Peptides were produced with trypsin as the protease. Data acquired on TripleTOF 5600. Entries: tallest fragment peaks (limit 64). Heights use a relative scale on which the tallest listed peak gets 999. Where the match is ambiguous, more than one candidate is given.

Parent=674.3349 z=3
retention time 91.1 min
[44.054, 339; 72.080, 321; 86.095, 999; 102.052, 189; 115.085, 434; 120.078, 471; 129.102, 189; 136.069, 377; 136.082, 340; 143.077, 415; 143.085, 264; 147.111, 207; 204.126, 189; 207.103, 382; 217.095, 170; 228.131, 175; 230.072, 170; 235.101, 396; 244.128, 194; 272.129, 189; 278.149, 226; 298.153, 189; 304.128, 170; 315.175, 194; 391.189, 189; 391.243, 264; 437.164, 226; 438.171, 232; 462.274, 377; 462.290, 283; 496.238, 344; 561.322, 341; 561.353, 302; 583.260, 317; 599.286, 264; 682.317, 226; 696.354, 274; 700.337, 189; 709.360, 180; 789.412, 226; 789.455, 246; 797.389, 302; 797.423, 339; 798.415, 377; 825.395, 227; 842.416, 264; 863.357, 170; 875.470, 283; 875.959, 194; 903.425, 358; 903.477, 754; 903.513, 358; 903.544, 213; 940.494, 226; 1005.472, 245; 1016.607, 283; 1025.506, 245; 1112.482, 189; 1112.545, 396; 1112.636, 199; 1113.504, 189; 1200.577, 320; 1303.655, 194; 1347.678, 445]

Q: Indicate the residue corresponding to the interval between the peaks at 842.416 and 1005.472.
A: The spacing of 163.056 matches tyrosine (Y), whose residue mass is 163.063.

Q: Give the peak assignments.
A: 147.111 is y1+; 278.149 is y2+; 391.243 is y3+; 462.274 is y4+; 561.353 is y5+; 789.455 is y7+; 903.513 is y8+; 1016.607 is y9+; 875.470 is y15++; 143.085 is b2+; 272.129 is b3+; 842.416 is b8+; 1005.472 is b9+; 1347.678 is b12+; 129.102 is y1-H2O+; 825.395 is b8-NH3+; 115.085 is a2+; 244.128 is a3+; 72.080 is immonium V; 86.095 is immonium L/I; 875.959 is y15++ isotope

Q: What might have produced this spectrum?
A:
#1 AAEAQKENYLNDLVALMK | confident, 99%

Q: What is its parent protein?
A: Peptidase V, Metallo peptidase, MEROPS family M20A (Lreu_1291, A5VL24, Limosilactobacillus reuteri), residues 7 to 24.

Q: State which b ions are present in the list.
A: b2, b3, b8, b9 and b12.

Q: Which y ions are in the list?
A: y1, y2, y3, y4, y5, y7, y8, y9 and y15.